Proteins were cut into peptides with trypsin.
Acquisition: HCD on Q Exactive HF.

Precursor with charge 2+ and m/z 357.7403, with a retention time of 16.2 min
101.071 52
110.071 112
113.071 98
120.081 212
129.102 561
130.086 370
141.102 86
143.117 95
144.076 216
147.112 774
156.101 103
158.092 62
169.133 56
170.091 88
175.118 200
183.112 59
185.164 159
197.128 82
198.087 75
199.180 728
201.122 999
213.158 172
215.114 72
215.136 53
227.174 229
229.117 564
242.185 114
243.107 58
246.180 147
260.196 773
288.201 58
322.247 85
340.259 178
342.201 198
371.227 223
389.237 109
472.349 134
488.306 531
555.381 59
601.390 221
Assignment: LLSGLVI [0.65]
Measured neutral mass: 713.466 Da
Annotated peaks:
| m/z | ion |
|---|---|
| 199.180 | a2 |
| 488.306 | y5 |
| 227.174 | b2 |
| 371.227 | b4 |
| 601.390 | y6 |
| 213.158 | y2-H2O |